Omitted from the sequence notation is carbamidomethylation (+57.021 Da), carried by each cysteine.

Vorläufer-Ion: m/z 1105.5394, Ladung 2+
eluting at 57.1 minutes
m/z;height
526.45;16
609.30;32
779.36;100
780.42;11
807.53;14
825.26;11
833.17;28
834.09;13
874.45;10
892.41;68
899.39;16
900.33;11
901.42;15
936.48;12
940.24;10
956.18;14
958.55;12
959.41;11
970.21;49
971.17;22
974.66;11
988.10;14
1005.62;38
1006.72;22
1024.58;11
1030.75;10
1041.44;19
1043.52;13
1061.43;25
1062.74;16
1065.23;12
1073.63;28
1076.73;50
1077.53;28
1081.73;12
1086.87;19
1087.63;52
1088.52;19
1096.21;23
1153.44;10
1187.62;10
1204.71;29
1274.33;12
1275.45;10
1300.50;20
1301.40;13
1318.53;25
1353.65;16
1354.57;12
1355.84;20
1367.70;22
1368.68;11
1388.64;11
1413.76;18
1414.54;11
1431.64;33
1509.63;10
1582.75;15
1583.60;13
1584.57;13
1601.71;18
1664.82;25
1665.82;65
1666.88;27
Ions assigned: 609.30 y5, 779.36 y7 +GI, 892.41 y8 +I, 1005.62 y9 +I, 1076.73 y10 +A, 1204.71 y11 +Q, 1367.70 y12 +Y, 1582.75 y14 +NT, 1318.53 b11, 1431.64 b12 +I, 1601.71 b14 +GI, 874.45 y8-H2O, 1187.62 y11-NH3, 825.26 b7-H2O, 1300.50 b11-H2O, 780.42 y7+i, 1006.72 y9+i, 1301.40 b11-H2O+i, 1368.68 y12+i, 1583.60 y14+i
Likeliest peptide: YDSFDNTYQAIIGIDFLSK
Estimated confidence: probable, 90%
Mods: none
Molecular formula: C102H148N22O33
Calculated monoisotopic mass: 2209.0579 Da
Precursor mass error: +2.9 ppm
Intensity explained: 40%
Measured neutral mass: 2209.064 Da

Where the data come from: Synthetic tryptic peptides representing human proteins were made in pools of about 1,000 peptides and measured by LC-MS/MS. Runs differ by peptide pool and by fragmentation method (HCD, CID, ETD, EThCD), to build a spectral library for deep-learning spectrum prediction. Recorded for this sample: run type: standard; material: synthetic tryptic peptide pool. Acquisition details: instrument Orbitrap Fusion ETD, fragmentation CID. Expect fragment mass errors of up to 0.5 m/z. Source: synthetic peptides.